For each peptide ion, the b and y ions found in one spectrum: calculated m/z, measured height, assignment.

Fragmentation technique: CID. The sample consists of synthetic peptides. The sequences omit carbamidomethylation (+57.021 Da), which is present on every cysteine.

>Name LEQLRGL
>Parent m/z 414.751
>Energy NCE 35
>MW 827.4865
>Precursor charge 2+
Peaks
mz:132.102 ab:2 [y1]
mz:189.123 ab:4 [y2]
mz:243.134 ab:47 [b2]
mz:293.687 ab:7 [y5++]
mz:320.692 ab:2 [b5++]
mz:345.224 ab:10 [y3]
mz:349.203 ab:5 [b6++]
mz:358.208 ab:5 [y6++]
mz:371.193 ab:13 [b3]
mz:458.309 ab:21 [y4]
mz:484.277 ab:4 [b4]
mz:586.367 ab:100 [y5]
mz:640.378 ab:8 [b5]
mz:697.399 ab:4 [b6]
mz:715.410 ab:8 [y6]
$$$$

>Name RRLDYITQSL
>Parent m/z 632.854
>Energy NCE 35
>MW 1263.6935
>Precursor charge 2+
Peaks
mz:219.134 ab:4 [y2]
mz:313.210 ab:14 [b2]
mz:347.193 ab:4 [y3]
mz:352.696 ab:8 [b5++]
mz:409.238 ab:12 [b6++]
mz:426.294 ab:7 [b3]
mz:448.240 ab:15 [y4]
mz:459.761 ab:7 [b7++]
mz:523.791 ab:23 [b8++]
mz:541.320 ab:100 [b4]
mz:554.803 ab:6 [y9++]
mz:561.324 ab:5 [y5]
mz:567.307 ab:34 [b9++]
mz:704.384 ab:5 [b5]
mz:724.388 ab:31 [y6]
mz:817.468 ab:4 [b6]
mz:918.516 ab:2 [b7]
mz:1046.574 ab:2 [b8]
mz:1108.600 ab:2 [y9]
$$$$

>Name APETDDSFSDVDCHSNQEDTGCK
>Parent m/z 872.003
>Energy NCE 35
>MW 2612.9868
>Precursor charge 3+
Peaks
mz:298.140 ab:8 [b3]
mz:307.143 ab:1 [y2]
mz:355.145 ab:1 [y6++]
mz:364.165 ab:2 [y3]
mz:399.187 ab:3 [b4]
mz:465.213 ab:34 [y4]
mz:514.214 ab:8 [b5]
mz:580.240 ab:11 [y5]
mz:588.241 ab:9 [y10++]
mz:629.241 ab:10 [b6]
mz:668.256 ab:45 [y11++]
mz:709.282 ab:10 [y6]
mz:716.273 ab:3 [b7]
mz:725.770 ab:13 [y12++]
mz:775.304 ab:41 [y13++]
mz:788.796 ab:4 [b14++]
mz:832.817 ab:19 [y14++]
mz:837.341 ab:12 [y7]
mz:863.342 ab:31 [b8]
mz:876.333 ab:9 [y15++]
mz:889.334 ab:1 [b16++]
mz:950.374 ab:32 [b9]
mz:951.384 ab:21 [y8]
mz:953.363 ab:4 [b17++]
mz:993.384 ab:49 [y17++]
mz:1017.885 ab:3 [b18++]
mz:1038.416 ab:25 [y9]
mz:1050.897 ab:49 [y18++]
mz:1065.401 ab:14 [b10]
mz:1075.398 ab:33 [b19++]
mz:1108.411 ab:52 [y19++]
mz:1125.922 ab:3 [b20++]
mz:1154.433 ab:2 [b21++]
mz:1158.934 ab:100 [y20++]
mz:1164.469 ab:3 [b11]
mz:1175.475 ab:4 [y10]
mz:1223.456 ab:56 [y21++]
mz:1234.448 ab:2 [b22++]
mz:1271.982 ab:3 [y22++]
mz:1279.496 ab:14 [b12]
mz:1335.505 ab:8 [y11]
mz:1439.527 ab:2 [b13]
mz:1450.532 ab:3 [y12]
mz:1549.601 ab:1 [y13]
$$$$

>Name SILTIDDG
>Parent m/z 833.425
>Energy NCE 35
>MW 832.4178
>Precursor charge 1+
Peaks
mz:306.093 ab:10 [y3]
mz:314.207 ab:9 [b3]
mz:415.255 ab:39 [b4]
mz:419.177 ab:21 [y4]
mz:520.225 ab:61 [y5]
mz:528.339 ab:50 [b5]
mz:633.309 ab:70 [y6]
mz:643.366 ab:57 [b6]
mz:746.393 ab:3 [y7]
mz:758.393 ab:100 [b7]
$$$$

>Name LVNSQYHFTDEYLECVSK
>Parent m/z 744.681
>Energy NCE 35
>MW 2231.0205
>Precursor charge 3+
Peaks
mz:213.160 ab:1 [b2]
mz:234.145 ab:1 [y2]
mz:327.203 ab:2 [b3]
mz:449.721 ab:2 [y7++]
mz:493.244 ab:6 [y4]
mz:542.293 ab:2 [b5]
mz:545.769 ab:1 [b9++]
mz:603.283 ab:4 [b10++]
mz:622.286 ab:17 [y5]
mz:667.804 ab:8 [b11++]
mz:695.813 ab:1 [y11++]
mz:705.357 ab:1 [b6]
mz:735.371 ab:21 [y6]
mz:749.336 ab:2 [b12++]
mz:764.343 ab:3 [y12++]
mz:805.878 ab:7 [b13++]
mz:845.875 ab:11 [y13++]
mz:870.399 ab:3 [b14++]
mz:898.434 ab:8 [y7]
mz:909.904 ab:2 [y14++]
mz:953.420 ab:11 [y15++]
mz:999.949 ab:4 [b16++]
mz:1010.441 ab:100 [y16++]
mz:1027.476 ab:3 [y8]
mz:1043.465 ab:4 [b17++]
mz:1059.975 ab:5 [y17++]
mz:1090.532 ab:1 [b9]
mz:1142.503 ab:3 [y9]
mz:1243.551 ab:2 [y10]
mz:1334.601 ab:2 [b11]
$$$$

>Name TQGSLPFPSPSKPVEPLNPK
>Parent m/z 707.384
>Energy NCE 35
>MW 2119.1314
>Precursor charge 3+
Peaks
mz:230.114 ab:3 [b2]
mz:447.258 ab:1 [y8++]
mz:487.251 ab:5 [b5]
mz:568.345 ab:2 [y5]
mz:603.348 ab:2 [y11++]
mz:695.390 ab:7 [y13++]
mz:697.388 ab:2 [y6]
mz:731.372 ab:1 [b7]
mz:768.925 ab:2 [y14++]
mz:817.451 ab:95 [y15++]
mz:873.993 ab:10 [y16++]
mz:893.509 ab:4 [y8]
mz:917.509 ab:9 [y17++]
mz:946.020 ab:100 [y18++]
$$$$

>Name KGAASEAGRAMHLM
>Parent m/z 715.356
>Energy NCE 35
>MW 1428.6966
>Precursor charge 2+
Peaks
mz:328.198 ab:3 [b4]
mz:400.201 ab:5 [y3]
mz:508.244 ab:1 [y9++]
mz:515.759 ab:2 [b11++]
mz:531.242 ab:2 [y4]
mz:544.273 ab:3 [b6]
mz:551.760 ab:2 [y10++]
mz:584.288 ab:52 [b12++]
mz:587.279 ab:5 [y11++]
mz:602.279 ab:4 [y5]
mz:615.310 ab:3 [b7]
mz:622.797 ab:6 [y12++]
mz:640.830 ab:100 [b13++]
mz:651.308 ab:32 [y13++]
mz:672.331 ab:2 [b8]
mz:758.380 ab:1 [y6]
mz:815.401 ab:8 [y7]
mz:828.432 ab:3 [b9]
mz:886.439 ab:10 [y8]
mz:899.469 ab:5 [b10]
mz:1015.481 ab:5 [y9]
mz:1030.510 ab:15 [b11]
mz:1102.513 ab:7 [y10]
mz:1167.569 ab:2 [b12]
mz:1173.550 ab:3 [y11]
mz:1301.609 ab:4 [y13]
$$$$